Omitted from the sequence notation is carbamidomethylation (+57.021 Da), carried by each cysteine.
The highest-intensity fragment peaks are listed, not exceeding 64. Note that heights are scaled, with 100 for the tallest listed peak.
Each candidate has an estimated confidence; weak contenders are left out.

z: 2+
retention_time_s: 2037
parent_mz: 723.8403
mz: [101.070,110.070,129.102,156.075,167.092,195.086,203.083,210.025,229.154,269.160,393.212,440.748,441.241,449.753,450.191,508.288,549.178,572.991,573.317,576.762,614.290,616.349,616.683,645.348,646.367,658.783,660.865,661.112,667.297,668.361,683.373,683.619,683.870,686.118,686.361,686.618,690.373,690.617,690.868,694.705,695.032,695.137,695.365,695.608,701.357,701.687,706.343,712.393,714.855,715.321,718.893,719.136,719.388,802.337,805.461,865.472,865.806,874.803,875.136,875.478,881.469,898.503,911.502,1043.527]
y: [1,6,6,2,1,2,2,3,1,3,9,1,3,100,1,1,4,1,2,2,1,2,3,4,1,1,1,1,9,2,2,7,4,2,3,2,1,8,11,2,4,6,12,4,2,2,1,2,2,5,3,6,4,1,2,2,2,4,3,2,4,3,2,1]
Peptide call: MAACDPRHGRYL
Match probability: 90%
PTMs: only the fixed ones; Formula: C60H95N21O17S2; Calculated monoisotopic mass: 1445.6656 Da; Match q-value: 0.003; Residues the ladder does not order: M1-A2, A3-D5, P6-R7, G9-R10, Y11-L12
Peak assignments: 508.288 y4+; 645.348 y5+ +H; 898.503 y7+ +PR; 449.753 y7++; 203.083 b2+ +MA; 549.178 b5+ +ACD; 802.337 b7+ +PR; 576.762 b10++ +HGR; 881.469 y7-NH3+; 441.241 y7-NH3++; 614.290 y10-NH3++; 715.321 precursor-NH3++; 110.070 imm(H)

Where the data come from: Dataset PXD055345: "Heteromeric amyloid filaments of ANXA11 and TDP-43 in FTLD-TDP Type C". Sample: Homo sapiens. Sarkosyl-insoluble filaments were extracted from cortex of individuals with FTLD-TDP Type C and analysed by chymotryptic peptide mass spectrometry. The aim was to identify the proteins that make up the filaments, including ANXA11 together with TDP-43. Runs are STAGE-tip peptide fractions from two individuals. Recorded for this sample: material: prefrontal cortex, sarkosyl-insoluble filament extract; clinical group: FTLD-TDP type C; extract: sarkosyl-insoluble, chymotrypsin digest; fraction: 3. Cleavage enzyme: chymotrypsin. Note that the data were acquired on Q Exactive Plus with HCD fragmentation.